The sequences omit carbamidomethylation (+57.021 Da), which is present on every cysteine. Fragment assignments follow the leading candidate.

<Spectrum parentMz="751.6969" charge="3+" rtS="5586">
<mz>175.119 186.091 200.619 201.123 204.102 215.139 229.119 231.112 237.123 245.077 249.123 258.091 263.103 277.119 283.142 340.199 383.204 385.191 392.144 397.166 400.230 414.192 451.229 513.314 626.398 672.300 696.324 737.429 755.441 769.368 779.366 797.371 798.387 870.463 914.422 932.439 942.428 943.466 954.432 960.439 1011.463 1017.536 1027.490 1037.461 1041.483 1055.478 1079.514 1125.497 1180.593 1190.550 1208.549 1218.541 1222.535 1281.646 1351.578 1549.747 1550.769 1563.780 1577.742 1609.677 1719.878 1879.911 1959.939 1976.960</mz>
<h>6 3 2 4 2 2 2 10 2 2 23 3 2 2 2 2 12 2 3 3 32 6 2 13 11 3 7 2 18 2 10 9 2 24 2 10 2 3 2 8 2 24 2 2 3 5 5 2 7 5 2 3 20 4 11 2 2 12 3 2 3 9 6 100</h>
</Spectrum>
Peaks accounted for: 175.119 (y1); 400.230 (y4); 200.619 (y4 2+); 513.314 (y5); 626.398 (y6); 755.441 (y7); 870.463 (y8); 1017.536 (y9); 1180.593 (y10); 1281.646 (y11); 1563.780 (y14); 1719.878 (y15); 1879.911 (y16); 1976.960 (y17); 277.119 (b2); 383.204 (y4-NH3); 737.429 (y7-H2O); 1959.939 (y17-NH3); 954.432 (b8-H2O); 1055.478 (b9-H2O); 1218.541 (b10-H2O); 1609.677 (b13-H2O); 249.123 (a2); 245.077 (internal DE); 258.091 (internal PC); 263.103 (internal FD); 283.142 (internal PGQ); 392.144 (internal FDE); 414.192 (internal PCR); 696.324 (internal PCRPGQ)
Candidate: EFPCRPGQTYFDELLPGAR
Confidence in the match: confident, 99%
PTMs: only the fixed ones | Chemical formula: C101H149N27O30S | Precursor mass error: +0.2 ppm | Matched intensity: 70% | Cleavages seen: 13 of 18 | Protein match: Uncharacterized protein (g.33582, A0A1B6FRK8) | Position in protein: 84-102 | Measured neutral mass: 2252.069 Da | Residues the ladder does not order: E1-F2, P6-Q8, P16-A18

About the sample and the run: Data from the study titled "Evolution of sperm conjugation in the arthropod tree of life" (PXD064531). Conditions of this sample: organism: Cuerna striata; material: spermatostyles (pooled from several males); extract: SDS-PAGE gel slice, in-gel tryptic digest; fraction: gel slice 2. Peptides were produced with trypsin as the protease. Note that the instrument was Orbitrap Fusion Lumos.